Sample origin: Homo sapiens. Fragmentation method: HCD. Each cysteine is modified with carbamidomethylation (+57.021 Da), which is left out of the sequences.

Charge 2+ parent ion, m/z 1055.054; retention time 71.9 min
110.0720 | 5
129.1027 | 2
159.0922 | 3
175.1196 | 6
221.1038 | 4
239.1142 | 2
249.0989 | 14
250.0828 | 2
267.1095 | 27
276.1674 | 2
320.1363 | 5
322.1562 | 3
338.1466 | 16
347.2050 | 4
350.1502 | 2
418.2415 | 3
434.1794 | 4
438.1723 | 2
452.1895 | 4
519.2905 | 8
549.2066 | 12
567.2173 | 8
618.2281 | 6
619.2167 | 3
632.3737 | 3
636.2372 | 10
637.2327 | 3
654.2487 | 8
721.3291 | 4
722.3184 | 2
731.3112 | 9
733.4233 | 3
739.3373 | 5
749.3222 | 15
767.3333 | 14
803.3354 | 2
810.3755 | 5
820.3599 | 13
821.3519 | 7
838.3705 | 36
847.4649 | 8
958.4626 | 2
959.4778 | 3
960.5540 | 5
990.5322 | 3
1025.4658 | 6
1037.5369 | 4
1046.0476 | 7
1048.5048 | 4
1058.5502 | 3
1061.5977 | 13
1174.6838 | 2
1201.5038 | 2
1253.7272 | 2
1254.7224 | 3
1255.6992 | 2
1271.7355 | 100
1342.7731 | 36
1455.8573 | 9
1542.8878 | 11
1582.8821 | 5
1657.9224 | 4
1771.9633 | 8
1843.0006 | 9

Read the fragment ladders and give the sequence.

The uncharged mass of the precursor at m/z 1055.054 (2+) is 2108.093 Da.

We read the y series from the C-terminus, starting from water plus a proton (19.018):
y1 175.1196: +156.1018 = R
y2 276.1674: +101.0478 = T
y3 347.2050: +71.0376 = A
y4 418.2415: +71.0365 = A
y5 519.2905: +101.0490 = T
y6 632.3737: +113.0832 = L/I
y7 733.4233: +101.0496 = T
y8 847.4649: +114.0416 = N
y9 960.5540: +113.0891 = L/I
y10 1061.5977: +101.0437 = T
y11 1174.6838: +113.0861 = L/I
y12 1271.7355: +97.0517 = P
y13 1342.7731: +71.0376 = A
y14 1455.8573: +113.0842 = L/I
y15 1542.8878: +87.0305 = S
y16 1657.9224: +115.0346 = D
y17 1771.9633: +114.0409 = N
y18 1843.0006: +71.0373 = A
The whole peptide (MH+) lies 266.10 above the last y ion, matching a gap (could be E + H, in either order)

b fragments, read from the N-terminus, starting with one proton (1.007):
b2 267.1095: +266.1022 = a gap (could be E + H, in either order)
b3 338.1466: +71.0371 = A
b4 452.1895: +114.0429 = N
b5 567.2173: +115.0278 = D
b6 654.2487: +87.0314 = S
b7 767.3333: +113.0846 = L/I
b8 838.3705: +71.0372 = A
b10 1048.5048: +210.1343 = a gap (could be L/I + P, in either order)

Sequence with mass gaps: {266.1022}ANDSLAPLTLNTLTAATR. Each L may be isoleucine.

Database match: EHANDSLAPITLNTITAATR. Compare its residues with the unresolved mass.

The gap of 266.1022 is EH, calculated 266.102.
Calculated mass 2108.086 Da; observed 2108.093 Da.

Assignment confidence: almost certain, 99%
Peak annotations:
* 110.07 = immonium H
* 175.12 = y1
* 239.11 = a2
* 249.10 = b2-H2O
* 267.11 = b2
* 276.17 = y2
* 320.14 = b3-H2O
* 338.15 = b3
* 347.21 = y3
* 418.24 = y4
* 434.18 = b4-H2O
* 438.17 = internal HAND
* 452.19 = b4
* 519.29 = y5
* 549.21 = b5-H2O
* 567.22 = b5
* 632.37 = y6
* 636.24 = b6-H2O
* 654.25 = b6
* 733.42 = y7
* 739.34 = a7
* 749.32 = b7-H2O
* 767.33 = b7
* 810.38 = a8
* 820.36 = b8-H2O
* 821.35 = b8-NH3
* 838.37 = b8
* 847.46 = y8
* 959.48 = b19-NH3(2+)
* 960.55 = y9
* 990.53 = y19(2+)
* 1046.05 = precursor-H2O(2+)
* 1048.50 = b10
* 1061.60 = y10
* 1174.68 = y11
* 1253.73 = y12-H2O
* 1254.72 = y12-H2O+i
* 1271.74 = y12
* 1342.77 = y13
* 1455.86 = y14
* 1542.89 = y15
* 1657.92 = y16
* 1771.96 = y17
* 1843.00 = y18